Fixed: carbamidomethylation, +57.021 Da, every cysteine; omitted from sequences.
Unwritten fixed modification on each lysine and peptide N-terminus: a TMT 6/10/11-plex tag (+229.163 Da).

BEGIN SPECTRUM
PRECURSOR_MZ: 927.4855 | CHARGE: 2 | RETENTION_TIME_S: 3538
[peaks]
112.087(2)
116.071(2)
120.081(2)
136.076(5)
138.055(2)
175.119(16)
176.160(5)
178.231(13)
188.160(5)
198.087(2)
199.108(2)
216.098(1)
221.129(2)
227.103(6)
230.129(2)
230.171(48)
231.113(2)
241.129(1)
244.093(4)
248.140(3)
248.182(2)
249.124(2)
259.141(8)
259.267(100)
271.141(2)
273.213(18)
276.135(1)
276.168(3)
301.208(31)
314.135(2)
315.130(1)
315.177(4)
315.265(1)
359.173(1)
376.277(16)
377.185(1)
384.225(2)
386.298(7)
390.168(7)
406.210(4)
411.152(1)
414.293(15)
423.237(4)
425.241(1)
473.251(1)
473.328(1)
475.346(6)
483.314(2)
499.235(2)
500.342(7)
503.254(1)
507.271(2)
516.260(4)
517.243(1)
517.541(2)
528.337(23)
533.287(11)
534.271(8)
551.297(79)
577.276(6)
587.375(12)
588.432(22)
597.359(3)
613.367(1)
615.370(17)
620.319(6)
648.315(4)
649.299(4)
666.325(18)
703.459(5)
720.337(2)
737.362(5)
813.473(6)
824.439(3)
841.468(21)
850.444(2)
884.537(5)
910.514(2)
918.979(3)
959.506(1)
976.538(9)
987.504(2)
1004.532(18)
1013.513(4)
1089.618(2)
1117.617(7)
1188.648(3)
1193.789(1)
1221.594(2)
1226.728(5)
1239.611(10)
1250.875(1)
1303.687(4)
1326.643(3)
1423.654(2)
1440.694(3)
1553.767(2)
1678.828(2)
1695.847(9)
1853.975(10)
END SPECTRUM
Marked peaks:
175.119: y1 +R
276.168: y2 +T
423.237: y3 +F
551.297: y4 +Q
666.325: y5 +N(deam)
737.362: y6 +A
850.444: y7 +I
1013.513: y8 +Y
1239.611: y10 +PE
1326.643: y11 +S
1440.694: y12 +N
1553.767: y13 +L
301.208: b1 +A
414.293: b2 +L
528.337: b3 +N
615.370: b4 +S
841.468: b6 +PE
1004.532: b7 +Y
1117.617: b8 +I
1188.648: b9 +A
1303.687: b10 +N(deam)
259.141: y2-NH3
406.210: y3-NH3
533.287: y4-H2O
534.271: y4-NH3
648.315: y5-H2O
649.299: y5-NH3
720.337: y6-NH3
1221.594: y10-H2O
1423.654: y12-NH3
597.359: b4-H2O
824.439: b6-NH3
987.504: b7-NH3
273.213: a1
386.298: a2
500.342: a3
587.375: a4
813.473: a6
976.538: a7
1089.618: a8
918.979: parent-NH3^2+
1853.975: parent
199.108: internal-PE-CO
216.098: internal-N(deam)Q-CO
221.129: internal-FT-CO
227.103: internal-PE
231.113: internal-FT-H2O
244.093: internal-N(deam)Q
248.140: internal-QF-CO
249.124: internal-FT
276.135: internal-QF
314.135: internal-SPE
315.130: internal-AN(deam)Q
359.173: internal-QFT-H2O
377.185: internal-QFT
390.168: internal-PEY
503.254: internal-PEYI
112.087: immonium R-NH3
120.081: immonium F
136.076: immonium Y
230.171: tag ion
Top candidate: ALNSPEYIAN(deam)QFTR, 99%
Elemental formula: C80[13C]4H129N20[15N]O26
Precursor error: +2.3 ppm
Explained intensity: 67%
Cleavages seen: 12 of 13
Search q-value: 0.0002
Protein match: Uncharacterized zinc protease YmfH (ymfH, O31766)
Position in protein: 370-383
Organism: Bacillus subtilis
Observed mass: 1852.956 Da
Stretches of unproven order: P5-E6

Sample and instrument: The sample was taken from Bacillus subtilis PY79. The peptides come from proteins digested with trypsin. The mass spectrometer used for acquisition was Orbitrap Fusion.